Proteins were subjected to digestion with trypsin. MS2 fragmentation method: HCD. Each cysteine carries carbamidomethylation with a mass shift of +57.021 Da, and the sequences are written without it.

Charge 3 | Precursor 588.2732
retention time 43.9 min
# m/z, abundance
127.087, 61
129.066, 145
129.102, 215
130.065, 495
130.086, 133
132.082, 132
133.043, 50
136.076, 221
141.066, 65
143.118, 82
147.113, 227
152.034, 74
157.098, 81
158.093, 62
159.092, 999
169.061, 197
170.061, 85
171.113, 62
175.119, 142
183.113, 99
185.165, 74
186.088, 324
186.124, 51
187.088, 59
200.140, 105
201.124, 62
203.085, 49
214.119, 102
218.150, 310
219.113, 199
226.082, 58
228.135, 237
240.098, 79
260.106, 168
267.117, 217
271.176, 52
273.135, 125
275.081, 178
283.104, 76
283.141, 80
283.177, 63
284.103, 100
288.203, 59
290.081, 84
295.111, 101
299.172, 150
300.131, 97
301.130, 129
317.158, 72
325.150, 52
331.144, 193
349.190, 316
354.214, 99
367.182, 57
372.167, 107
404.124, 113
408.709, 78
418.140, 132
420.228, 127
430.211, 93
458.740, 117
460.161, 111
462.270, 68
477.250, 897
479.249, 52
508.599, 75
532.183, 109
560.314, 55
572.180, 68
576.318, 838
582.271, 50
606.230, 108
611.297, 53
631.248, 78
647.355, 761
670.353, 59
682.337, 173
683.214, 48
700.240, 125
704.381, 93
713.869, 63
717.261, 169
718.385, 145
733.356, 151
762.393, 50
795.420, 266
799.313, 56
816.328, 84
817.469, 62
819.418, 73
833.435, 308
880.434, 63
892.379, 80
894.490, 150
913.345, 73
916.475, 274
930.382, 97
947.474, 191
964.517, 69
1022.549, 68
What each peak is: {"y1 +K": 147.113, "y2 +A": 218.150, "y3 +M": 349.190, "y4 +A": 420.228, "y5 +G": 477.250, "y6 +V": 576.318, "y7 +A": 647.355, "y8 +W": 833.435, "y9 +N": 947.474, "b2 +GQ": 186.088, "b3 +N": 300.131, "b4 +C": 460.161, "b6 +EQ": 717.261, "b7 +V": 816.328, "b8 +N": 930.382, "y1-H2O": 129.102, "y1-NH3": 130.086, "y2-H2O": 200.140, "y2-NH3": 201.124, "y8-NH3++": 408.709, "b2-NH3": 169.061, "b3-NH3": 283.104, "b5-NH3": 572.180, "b6-NH3": 700.240, "b8-NH3": 913.345, "a2": 158.093, "precursor-H2O+++": 582.271, "int GA": 129.066, "int AV-CO": 143.118, "int VG": 157.098, "int AV": 171.113, "int VN-CO": 186.124, "int AM": 203.085, "int VN": 214.119, "int QV": 228.135, "int GAM": 260.106, "int NW-CO": 273.135, "int NC": 275.081, "int CE": 290.081, "int AVGA": 299.172, "int NW": 301.130, "int GAMA": 331.144, "int NWA": 372.167, "int NCE": 404.124, "int CEQ": 418.140, "int QNCE": 532.183, "Imm-C(cam)": 133.043, "Imm-W": 159.092}
Best hit: GQNCEQVNWAVGAMAK
Reliability: very high, 99%
Also possible: none close
Elemental formula: C73H115N23O24S2
Calculated mass: 1761.7927 Da
Precursor mass error: +2.9 ppm
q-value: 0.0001
Precursor neutral mass: 1761.798 Da
Order taken from the database: G1-Q2, E5-Q6